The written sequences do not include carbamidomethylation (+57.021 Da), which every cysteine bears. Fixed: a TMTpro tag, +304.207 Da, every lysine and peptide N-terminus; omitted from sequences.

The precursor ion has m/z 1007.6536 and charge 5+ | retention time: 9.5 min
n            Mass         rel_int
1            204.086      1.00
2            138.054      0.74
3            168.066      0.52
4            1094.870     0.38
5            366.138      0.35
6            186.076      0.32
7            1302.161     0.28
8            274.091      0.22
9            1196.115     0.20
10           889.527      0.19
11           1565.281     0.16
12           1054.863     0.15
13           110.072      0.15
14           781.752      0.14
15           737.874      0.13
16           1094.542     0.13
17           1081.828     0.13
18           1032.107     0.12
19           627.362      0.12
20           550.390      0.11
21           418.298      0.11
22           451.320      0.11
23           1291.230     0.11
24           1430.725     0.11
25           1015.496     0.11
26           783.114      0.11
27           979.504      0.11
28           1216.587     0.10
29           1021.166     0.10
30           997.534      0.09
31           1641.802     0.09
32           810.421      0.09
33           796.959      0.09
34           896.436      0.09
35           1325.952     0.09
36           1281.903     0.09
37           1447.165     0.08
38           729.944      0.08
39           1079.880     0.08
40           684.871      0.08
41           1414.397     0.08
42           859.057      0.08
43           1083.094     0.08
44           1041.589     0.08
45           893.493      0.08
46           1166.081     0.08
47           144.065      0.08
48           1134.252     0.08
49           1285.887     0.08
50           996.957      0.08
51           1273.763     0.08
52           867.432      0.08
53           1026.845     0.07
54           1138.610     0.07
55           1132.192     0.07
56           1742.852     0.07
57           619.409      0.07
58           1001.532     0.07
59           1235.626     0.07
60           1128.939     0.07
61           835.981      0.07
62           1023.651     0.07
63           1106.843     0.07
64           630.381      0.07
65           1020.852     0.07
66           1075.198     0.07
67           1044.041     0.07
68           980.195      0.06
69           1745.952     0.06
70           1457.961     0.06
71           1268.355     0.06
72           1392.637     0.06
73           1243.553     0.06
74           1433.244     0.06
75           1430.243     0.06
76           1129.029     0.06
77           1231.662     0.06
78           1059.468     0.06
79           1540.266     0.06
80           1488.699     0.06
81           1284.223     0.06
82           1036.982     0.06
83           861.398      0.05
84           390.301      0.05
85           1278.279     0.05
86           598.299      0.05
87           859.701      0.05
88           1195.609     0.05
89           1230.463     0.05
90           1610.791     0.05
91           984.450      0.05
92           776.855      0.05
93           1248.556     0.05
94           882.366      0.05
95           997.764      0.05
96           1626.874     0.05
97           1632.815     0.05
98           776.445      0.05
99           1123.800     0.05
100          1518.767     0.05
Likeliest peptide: DGSIVIHNLDYSDNGTFTCDVK carrying about 1956 Da of N-glycan of unsettled composition (prob. 90%)
Observed mass: 5033.232 Da
Annotated peaks:
Imm-H 110.072
ox HexNAc fragment 138.054
ox HexNAc fragment 144.065
ox HexNAc-2H2O 168.066
ox HexNAc-H2O 186.076
ox HexNAc 204.086
ox HexHexNAc 366.138
y1+ 451.320
y2+ 550.390
b9++ 627.362
b10++ 684.871
b5+ 776.445
b13++ 867.432
b6+ 889.527
Y0+++ 1026.845
Y1+++ 1094.542
Y1+++ isotope 1094.870
Y2++ 1742.852

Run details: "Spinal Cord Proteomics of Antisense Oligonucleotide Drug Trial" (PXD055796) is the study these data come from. The sample comes from Homo sapiens. Protease used: trypsin. Which instrument and fragmentation? Orbitrap Astral and HCD.